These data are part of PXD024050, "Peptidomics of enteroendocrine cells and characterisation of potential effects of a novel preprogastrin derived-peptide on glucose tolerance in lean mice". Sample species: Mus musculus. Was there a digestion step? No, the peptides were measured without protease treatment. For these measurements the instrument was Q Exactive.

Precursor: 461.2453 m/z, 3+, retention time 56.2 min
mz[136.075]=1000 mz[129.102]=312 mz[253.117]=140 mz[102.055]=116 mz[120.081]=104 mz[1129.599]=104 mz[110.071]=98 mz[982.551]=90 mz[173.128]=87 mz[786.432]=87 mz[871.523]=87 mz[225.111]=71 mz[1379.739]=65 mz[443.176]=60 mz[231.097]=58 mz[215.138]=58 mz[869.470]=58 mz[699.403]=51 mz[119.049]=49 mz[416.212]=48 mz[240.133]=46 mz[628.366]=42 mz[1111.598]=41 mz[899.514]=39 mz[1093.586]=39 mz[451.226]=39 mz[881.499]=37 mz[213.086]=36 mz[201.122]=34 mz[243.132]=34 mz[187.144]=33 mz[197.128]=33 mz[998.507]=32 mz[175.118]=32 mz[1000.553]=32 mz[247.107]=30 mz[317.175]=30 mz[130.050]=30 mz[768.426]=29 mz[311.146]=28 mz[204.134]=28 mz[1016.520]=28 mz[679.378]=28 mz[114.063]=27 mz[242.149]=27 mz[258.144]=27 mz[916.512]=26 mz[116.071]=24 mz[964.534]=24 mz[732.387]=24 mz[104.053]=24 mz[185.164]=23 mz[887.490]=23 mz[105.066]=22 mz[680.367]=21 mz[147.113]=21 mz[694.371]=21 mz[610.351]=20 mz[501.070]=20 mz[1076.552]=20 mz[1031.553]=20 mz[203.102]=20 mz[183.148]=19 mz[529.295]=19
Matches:
1. KEKLEASITEYA (99%)
Modifications: none | Chemical formula: C61H100N14O22 | Protein match: Thioredoxin (Txn, P10639) | Position in protein: 94-105 | Taxon: Mus musculus | Residues the ladder does not order: K1-E2, K3-E5, Y11-A12
Peak identities:
imm(E): 102.055
imm(Y): 136.075
int SI-CO: 173.128
int IT-CO: 187.144
int IT-H2O: 197.128
int SI: 201.122
int TE-CO: 203.102
int TE-H2O: 213.086
int IT: 215.138
int TE: 231.097
b2-H2O: 240.133
int LE: 243.132
y2: 253.117
b2: 258.144
b5-H2O: 610.351
b5: 628.366
b6: 699.403
b7-H2O: 768.426
b7: 786.432
a8: 871.523
b8-H2O: 881.499
b8: 899.514
b9-H2O: 982.551
b9: 1000.553
b10-H2O: 1111.598
b10: 1129.599